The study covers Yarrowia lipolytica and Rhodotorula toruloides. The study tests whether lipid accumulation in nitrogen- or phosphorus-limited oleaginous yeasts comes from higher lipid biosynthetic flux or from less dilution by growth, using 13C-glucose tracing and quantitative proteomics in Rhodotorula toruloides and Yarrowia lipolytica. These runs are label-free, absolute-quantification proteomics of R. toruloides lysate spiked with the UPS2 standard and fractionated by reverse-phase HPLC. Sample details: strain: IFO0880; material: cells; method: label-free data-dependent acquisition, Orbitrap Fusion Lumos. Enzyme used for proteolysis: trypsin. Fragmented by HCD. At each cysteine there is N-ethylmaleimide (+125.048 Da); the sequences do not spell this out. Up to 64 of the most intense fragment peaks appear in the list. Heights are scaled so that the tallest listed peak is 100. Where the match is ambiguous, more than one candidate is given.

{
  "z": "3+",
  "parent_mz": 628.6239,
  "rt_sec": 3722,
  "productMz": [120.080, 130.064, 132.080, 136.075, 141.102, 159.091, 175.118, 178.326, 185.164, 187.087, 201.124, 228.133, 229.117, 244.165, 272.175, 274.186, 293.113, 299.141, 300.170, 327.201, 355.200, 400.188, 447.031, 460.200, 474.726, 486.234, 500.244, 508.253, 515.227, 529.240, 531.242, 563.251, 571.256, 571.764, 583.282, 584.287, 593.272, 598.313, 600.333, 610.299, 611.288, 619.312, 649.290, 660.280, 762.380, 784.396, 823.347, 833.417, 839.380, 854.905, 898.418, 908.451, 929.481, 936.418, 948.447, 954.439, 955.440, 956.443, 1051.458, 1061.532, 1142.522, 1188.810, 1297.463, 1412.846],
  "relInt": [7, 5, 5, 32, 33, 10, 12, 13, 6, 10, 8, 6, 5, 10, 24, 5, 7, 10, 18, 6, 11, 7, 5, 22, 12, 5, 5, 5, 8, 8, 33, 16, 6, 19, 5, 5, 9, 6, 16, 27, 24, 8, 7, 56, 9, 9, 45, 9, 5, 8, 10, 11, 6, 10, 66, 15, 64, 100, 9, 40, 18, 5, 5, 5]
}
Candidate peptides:
#1 AYREELADLYEAGCR - very high
Chemical formula: C81H122N22O28S | Theoretical neutral mass: 1882.8520 Da | Precursor mass error: -1.1 ppm | Share of listed intensity explained: 36% | Backbone bonds with an ion: 9 of 14 | Observed mass: 1882.850 Da
Ion assignments: 136.075 Imm-Y, 175.118 y1, 460.200 y3, 474.726 b8++, 531.242 y4, 649.290 b5, 660.280 y5, 762.380 b6, 823.347 y6, 833.417 b7, 936.418 y7, 948.447 b8, 1051.458 y8, 1061.532 b9